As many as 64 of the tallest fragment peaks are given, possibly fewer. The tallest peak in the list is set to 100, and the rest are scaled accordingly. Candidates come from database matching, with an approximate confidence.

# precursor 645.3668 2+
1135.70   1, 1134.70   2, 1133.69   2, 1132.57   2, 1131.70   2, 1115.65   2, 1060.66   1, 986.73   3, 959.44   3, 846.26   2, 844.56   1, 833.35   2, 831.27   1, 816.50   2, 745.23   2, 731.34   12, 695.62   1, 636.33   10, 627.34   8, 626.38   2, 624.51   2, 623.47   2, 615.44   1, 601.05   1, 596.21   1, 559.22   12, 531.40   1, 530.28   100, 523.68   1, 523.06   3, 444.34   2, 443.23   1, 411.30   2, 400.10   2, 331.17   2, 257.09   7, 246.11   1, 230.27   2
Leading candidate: (+229.16)-TLDSVAK(+42.01)ER
Confidence: firm, 99%
Alternative assignments: nothing close
PTMs: a TMT 6/10/11-plex tag on the N-terminus and acetylation on K7
Formula: C52[13C]4H97N14[15N]O19
Intensity explained: 25%
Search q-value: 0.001
Taxon: Homo sapiens
Observed mass: 1288.719 Da
Peak assignments: b3 (559.22), y5-17 (627.34), parent-18^2 (636.33), y6 (731.34), b5 (745.23), y8 (959.44), b7 (986.73), b8 (1115.65)

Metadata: The sample derives from Homo sapiens. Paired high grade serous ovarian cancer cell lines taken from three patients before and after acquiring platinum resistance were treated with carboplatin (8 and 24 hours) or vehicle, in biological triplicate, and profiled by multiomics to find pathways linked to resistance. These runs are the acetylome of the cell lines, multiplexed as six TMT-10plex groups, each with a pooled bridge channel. Conditions of this sample: material: cells; health: high grade serous ovarian cancer; extract: acetyl-lysine peptide enrichment (acetylome); multiplexed conditions: cell line pairs (platinum-sensitive and resistant), carboplatin 8 h, 24 h or vehicle, plus bridge channel. The enzyme used for digestion was trypsin. Instrument: Orbitrap Fusion (fragmentation by CID). Low-resolution MS/MS; allow 0.5 m/z on fragment masses.